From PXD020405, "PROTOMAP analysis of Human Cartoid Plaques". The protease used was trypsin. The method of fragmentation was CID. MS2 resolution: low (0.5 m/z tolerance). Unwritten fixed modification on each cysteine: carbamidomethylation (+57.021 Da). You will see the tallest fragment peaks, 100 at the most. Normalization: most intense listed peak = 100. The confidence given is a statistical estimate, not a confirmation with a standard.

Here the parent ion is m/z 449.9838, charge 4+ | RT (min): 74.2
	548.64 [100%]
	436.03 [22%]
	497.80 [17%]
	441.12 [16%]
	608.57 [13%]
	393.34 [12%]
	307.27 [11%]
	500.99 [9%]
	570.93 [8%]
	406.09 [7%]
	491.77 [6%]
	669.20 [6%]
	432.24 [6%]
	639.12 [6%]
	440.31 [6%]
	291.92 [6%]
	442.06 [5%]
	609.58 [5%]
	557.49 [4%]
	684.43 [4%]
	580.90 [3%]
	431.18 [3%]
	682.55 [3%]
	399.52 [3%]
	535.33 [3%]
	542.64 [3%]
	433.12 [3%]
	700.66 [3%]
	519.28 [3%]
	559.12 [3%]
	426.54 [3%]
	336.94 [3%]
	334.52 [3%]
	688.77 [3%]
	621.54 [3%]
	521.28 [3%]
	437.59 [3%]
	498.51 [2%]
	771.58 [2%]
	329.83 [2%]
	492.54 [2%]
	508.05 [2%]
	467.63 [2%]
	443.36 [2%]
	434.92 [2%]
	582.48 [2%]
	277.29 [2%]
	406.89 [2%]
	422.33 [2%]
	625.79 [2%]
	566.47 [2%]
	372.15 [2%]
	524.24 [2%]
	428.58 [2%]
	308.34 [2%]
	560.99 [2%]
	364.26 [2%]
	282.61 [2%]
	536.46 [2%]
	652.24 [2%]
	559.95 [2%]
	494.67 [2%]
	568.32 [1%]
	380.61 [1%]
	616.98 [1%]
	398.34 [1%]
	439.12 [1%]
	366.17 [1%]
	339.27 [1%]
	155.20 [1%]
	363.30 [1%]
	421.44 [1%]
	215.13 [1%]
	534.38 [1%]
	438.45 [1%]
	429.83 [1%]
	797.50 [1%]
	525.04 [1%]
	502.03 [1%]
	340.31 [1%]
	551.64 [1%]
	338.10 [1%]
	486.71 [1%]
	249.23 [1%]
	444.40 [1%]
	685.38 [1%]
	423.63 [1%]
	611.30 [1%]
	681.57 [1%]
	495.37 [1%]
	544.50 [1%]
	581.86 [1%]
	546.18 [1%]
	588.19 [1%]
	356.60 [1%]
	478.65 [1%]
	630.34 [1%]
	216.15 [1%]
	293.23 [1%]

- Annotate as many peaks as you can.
  307.27 (y(2) +CK), 521.28 (y(4) +VD), 684.43 (y(5) +Y), 608.57 (y(10)^2), 432.24 (b(9)^2), 500.99 (b(10)^2 +H), 557.49 (b(11)^2 +L), 497.80 (b(14)^3 +YVD), 548.64 (y(14)^3 or b(11)-H2O^2), 685.38 (y(5) M+1)

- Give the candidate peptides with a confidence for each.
  GPSRPSPALHLYVDCK
Match probability: 99%
Could also be: none in contention